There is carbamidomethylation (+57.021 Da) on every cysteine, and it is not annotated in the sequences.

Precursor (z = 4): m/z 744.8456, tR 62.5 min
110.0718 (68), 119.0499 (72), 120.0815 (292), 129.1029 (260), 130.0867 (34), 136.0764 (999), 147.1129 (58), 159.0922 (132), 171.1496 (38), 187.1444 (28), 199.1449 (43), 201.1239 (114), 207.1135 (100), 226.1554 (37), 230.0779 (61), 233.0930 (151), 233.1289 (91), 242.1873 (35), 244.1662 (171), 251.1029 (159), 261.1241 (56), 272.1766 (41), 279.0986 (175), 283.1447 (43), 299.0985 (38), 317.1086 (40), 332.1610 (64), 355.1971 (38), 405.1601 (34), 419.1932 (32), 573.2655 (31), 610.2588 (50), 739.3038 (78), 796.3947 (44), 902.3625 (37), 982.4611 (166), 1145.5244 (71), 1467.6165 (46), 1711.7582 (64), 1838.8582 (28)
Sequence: YDINDSMWLKPYASFYGETNHAEPK
Probability correct: 0.90
Mods: none; Chemical formula: C136H190N32O42S; Error: +3.3 ppm; Order taken from the database: Y1-D2, I3-L9, K10-F15, G17-E18, T19-E23
Peak identities:
110.0718 H immonium
120.0815 F immonium
129.1029 y1-H2O
130.0867 y1-NH3
136.0764 Y immonium
147.1129 y1
159.0922 W immonium
226.1554 y2-H2O
230.0779 internal ND
233.1289 internal PY-CO
242.1873 internal LK
244.1662 y2
251.1029 a2
261.1241 internal PY
279.0986 b2
299.0985 internal NDS-H2O
317.1086 internal NDS
332.1610 internal PYA
355.1971 y3-H2O
405.1601 internal SMW
419.1932 internal PYAS
573.2655 y10^2
796.3947 y7
982.4611 y9
1145.5244 y10
1838.8582 y16

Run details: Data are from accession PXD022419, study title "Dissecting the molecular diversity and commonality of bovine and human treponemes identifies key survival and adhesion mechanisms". Conditions of this sample: material: cell pellet. Proteins were cut into peptides with trypsin. Data were collected on Q Exactive.